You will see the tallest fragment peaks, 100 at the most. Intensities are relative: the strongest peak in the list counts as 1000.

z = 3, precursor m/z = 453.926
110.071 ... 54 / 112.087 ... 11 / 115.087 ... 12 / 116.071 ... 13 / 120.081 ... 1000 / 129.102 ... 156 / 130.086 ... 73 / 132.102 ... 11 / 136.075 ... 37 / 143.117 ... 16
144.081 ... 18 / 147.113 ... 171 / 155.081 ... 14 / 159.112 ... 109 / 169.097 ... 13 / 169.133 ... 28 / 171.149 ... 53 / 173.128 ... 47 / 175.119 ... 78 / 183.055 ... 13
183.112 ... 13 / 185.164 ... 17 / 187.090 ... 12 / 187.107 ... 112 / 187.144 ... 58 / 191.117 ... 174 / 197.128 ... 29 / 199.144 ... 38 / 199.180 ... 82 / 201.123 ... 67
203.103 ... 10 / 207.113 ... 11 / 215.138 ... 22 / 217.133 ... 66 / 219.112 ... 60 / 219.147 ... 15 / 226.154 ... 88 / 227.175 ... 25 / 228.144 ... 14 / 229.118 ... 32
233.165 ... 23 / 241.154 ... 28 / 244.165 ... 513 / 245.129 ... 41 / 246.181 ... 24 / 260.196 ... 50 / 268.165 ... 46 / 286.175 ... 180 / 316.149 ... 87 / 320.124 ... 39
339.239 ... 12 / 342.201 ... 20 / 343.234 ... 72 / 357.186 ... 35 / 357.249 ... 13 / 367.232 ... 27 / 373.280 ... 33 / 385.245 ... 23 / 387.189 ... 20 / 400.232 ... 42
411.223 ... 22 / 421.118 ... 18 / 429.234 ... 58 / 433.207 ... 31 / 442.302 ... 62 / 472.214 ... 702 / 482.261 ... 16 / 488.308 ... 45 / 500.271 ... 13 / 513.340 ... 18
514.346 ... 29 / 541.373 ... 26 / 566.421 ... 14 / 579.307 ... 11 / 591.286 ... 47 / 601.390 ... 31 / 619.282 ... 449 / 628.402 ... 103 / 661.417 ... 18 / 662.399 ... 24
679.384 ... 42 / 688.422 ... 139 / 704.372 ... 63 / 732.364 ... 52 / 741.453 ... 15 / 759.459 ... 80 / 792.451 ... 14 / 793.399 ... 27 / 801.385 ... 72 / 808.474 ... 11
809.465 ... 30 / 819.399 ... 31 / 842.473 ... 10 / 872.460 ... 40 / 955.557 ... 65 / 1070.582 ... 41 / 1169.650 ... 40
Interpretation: RAEDFLSVVVPK 99%
Mods: none; Monoisotopic mass: 1358.7558 Da; Share of listed intensity explained: 67%; Protein: Probable tyrosyl-DNA phosphodiesterase (LOC118278643, A0A9R0E6B4); Stretches of unproven order: R1-A2
What each peak is: 147.113 (y1 +K); 244.165 (y2 +P); 343.234 (y3 +V); 442.302 (y4 +V); 541.373 (y5 +V); 628.402 (y6 +S); 228.144 (b2 +RA); 357.186 (b3 +E); 472.214 (b4 +D); 619.282 (b5 +F); 732.364 (b6 +L); 819.399 (b7 +S); 129.102 (y1-H2O); 130.086 (y1-NH3); 226.154 (y2-H2O); 801.385 (b7-H2O); 591.286 (a5); 704.372 (a6); 159.112 (int(SV-CO)); 169.097 (int(SV-H2O)); 169.133 (int(VP-CO)); 171.149 (int(VV-CO)); 173.128 (int(LS-CO)); 183.112 (int(LS-H2O)); 187.107 (int(SV)); 197.128 (int(VP)); 199.144 (int(VV)); 201.123 (int(LS)); 268.165 (int(SVV-H2O)); 286.175 (int(SVV)); 385.245 (int(SVVV)); 112.087 (Imm-R-NH3); 120.081 (Imm-F)

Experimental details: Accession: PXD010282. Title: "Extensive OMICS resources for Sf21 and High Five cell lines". Organisms in this study: Spodoptera frugiperda and Trichoplusia ni. The sample: strain: Sf21; material: cells; extract: tryptic peptides, high pH reversed-phase prefractionated; method: MaxQuant Andromeda peak list, HCD FTMS. The protein sample was treated with trypsin for digestion. Peaks come from MaxQuant's processed lists, in which most multiply charged fragments are given as 1+.